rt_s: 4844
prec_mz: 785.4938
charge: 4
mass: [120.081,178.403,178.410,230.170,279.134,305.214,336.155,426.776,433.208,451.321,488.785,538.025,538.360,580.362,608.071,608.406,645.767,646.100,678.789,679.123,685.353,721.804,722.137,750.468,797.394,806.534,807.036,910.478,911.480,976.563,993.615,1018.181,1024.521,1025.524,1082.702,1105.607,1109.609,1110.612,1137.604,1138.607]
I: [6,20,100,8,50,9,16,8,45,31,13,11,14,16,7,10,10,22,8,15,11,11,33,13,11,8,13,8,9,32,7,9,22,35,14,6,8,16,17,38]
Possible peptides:
1. [+304.2071]-K[+304.2071]DTIIK[+304.2071]PLLVEPEGLEK[+304.2071], 0.99
Calculated mass: 3137.9422 Da
Mass error: +1.3 ppm
Intensity explained: 35%
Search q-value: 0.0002
Organism: Bos taurus
Observed mass: 3137.946 Da
Order not fixed by the main ion series: K1-D2, T3-K6, P7-L8, P12-E13, G14-L15
Identified fragments: intact tag (305.214) | b2++ (426.776) | y1 (451.321) | y6++ (488.785) | b6+++ (538.025) | b6+++ M+1 (538.360) | y2 (580.362) | b8+++ (608.071) | b8+++ M+1 (608.406) | b9+++ (645.767) | b9+++ M+1 (646.100) | b10+++ (678.789) | b10+++ M+1 (679.123) | b11+++ (721.804) | y4 (750.468) | b6++ (806.534) | b6++ M+1 (807.036) | y6 (976.563) | y7 (1105.607)

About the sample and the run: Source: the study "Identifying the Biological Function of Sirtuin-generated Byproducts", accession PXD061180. Source species: Homo sapiens. Sample details: strain: HCT116; material: cell lysate; extract: soluble fraction after 48-58 °C heat gradient; multiplexed treatments: water control, O-acetyl-ADP-ribose, ADP-ribose, nicotinamide, NAD, AMP (1 mM each). Protease for the digest: trypsin. The fragmentation method was HCD, and the measurements were made on Orbitrap Fusion Lumos.